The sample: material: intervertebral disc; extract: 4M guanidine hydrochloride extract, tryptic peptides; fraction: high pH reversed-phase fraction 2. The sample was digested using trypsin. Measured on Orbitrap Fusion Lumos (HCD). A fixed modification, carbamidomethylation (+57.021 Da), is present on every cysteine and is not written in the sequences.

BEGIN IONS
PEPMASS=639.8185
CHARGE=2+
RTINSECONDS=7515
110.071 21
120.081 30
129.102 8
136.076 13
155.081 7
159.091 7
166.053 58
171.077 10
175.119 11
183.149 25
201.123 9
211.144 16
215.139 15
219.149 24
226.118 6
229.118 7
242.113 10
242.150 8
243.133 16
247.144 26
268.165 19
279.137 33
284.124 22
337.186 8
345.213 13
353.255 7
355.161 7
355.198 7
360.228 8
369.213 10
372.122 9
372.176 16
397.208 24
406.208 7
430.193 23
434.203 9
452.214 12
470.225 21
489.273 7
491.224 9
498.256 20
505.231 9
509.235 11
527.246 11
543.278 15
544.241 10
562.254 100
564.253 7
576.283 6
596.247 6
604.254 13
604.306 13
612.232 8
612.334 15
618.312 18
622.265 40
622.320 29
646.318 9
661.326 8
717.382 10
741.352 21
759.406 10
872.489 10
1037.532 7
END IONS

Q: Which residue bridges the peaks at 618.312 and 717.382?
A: Gap: 99.070 | Match: valine (V) | Residue mass: 99.068

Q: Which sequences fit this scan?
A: FVIEEVPGELM(+15.99)
How sure: 99%

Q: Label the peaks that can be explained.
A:
| m/z | ion |
|---|---|
| 120.081 | immonium F |
| 166.053 | y1 |
| 215.139 | y2-CH4SO |
| 219.149 | a2 |
| 247.144 | b2 |
| 279.137 | y2 |
| 284.124 | internal-PGE |
| 360.228 | b3 |
| 372.176 | internal-IEE |
| 397.208 | internal-PGEL |
| 489.273 | b4 |
| 498.256 | y5-CH4SO |
| 544.241 | y5-H2O |
| 562.254 | y5 |
| 618.312 | b5 |
| 661.326 | y6 |
| 717.382 | b6 |

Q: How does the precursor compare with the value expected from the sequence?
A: That is an error of +0.9 ppm, since the calculated m/z is 639.8179.